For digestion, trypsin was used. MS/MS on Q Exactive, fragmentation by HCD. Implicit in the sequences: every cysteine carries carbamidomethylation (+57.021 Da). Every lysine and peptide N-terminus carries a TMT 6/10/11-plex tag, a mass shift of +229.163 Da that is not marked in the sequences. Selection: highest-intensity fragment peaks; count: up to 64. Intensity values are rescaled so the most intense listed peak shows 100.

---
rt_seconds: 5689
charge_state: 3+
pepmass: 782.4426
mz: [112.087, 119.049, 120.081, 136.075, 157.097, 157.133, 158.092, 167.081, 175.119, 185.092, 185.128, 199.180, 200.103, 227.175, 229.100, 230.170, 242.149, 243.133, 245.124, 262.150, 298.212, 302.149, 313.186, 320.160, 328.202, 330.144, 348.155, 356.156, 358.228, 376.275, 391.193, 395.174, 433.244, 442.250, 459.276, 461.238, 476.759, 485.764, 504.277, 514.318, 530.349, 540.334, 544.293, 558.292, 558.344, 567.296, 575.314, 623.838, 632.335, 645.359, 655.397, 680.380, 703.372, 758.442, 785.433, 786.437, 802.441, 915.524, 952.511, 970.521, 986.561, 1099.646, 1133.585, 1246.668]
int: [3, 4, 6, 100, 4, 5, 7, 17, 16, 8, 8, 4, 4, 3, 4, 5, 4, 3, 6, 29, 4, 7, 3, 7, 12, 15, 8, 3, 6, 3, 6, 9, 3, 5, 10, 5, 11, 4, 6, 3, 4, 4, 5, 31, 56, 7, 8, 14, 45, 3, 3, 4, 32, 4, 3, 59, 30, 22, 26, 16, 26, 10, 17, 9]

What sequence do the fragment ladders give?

At charge 3+, a precursor m/z of 782.4426 gives a neutral mass of 2344.306 Da.

y ladder (C-terminus first), start = water + proton (19.018):
y1 175.119: +156.101 = R
y2 262.150: +87.031 = S
y3 391.193: +129.043 = E
y4 504.277: +113.084 = L/I
y5 575.314: +71.037 = A
y6 632.335: +57.021 = G
y7 703.372: +71.037 = A
y8 802.441: +99.069 = V
y9 915.524: +113.083 = L/I
y10 986.561: +71.037 = A
y11 1099.646: +113.085 = L/I
What remains between the final y ion and the whole peptide (MH+)? 1245.67 = a gap, left open

Series: b; read from: N-terminus; start: a proton (1.007):
b1 358.228: +357.221 = Q with the terminal +229.16
b2 459.276: +101.048 = T
b3 558.344: +99.068 = V
b4 655.397: +97.053 = P
b5 786.437: +131.040 = M
b7 970.521: +184.084 = a gap consistent with P + S
b8 1133.585: +163.064 = Y
b9 1246.668: +113.083 = L/I

That gives QTVPM[184.084 Da]YLLALVAGALESR; these steps do not settle the rest. Each L may be isoleucine.

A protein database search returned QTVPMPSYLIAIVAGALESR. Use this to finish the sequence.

184.084 Da is PS, whose residues add up to 184.085.
Its calculated mass is 2344.303 Da, and the precursor gives 2344.306.

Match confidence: confident
Peak identities:
136.075,imm(Y)
786.437,b5+
558.344,b3+
632.335,y6+
703.372,y7+
558.292,y5-NH3+
802.441,y8+
262.150,y2+
986.561,y10+
952.511,b7-H2O+
915.524,y9+
1133.585,b8+
167.081,int(PS-H2O)
175.119,y1+
970.521,b7+
330.144,int(PSY-H2O)
1099.646,y11+
459.276,b2+
1246.668,b9+
185.092,int(PS)
185.128,int(IA)
575.314,y5+
348.155,int(PSY)
158.092,y1-NH3+
504.277,y4+
245.124,y2-NH3+
358.228,b1+
391.193,y3+
461.238,int(PSYL)
442.250,b2-NH3+
157.133,int(IA-CO)
230.170,cleaved tag
229.100,int(PM)
298.212,int(LIA)
758.442,a5+
540.334,b3-H2O+
530.349,a3+
199.180,int(LI-CO)
242.149,int(GAL)
200.103,int(AGA)
157.097,int(PS-CO)
227.175,int(LI)
645.359,int(PSYLIA)
112.087,imm(R-NH3)
243.133,int(LE)
655.397,b4+
313.186,int(AGAL)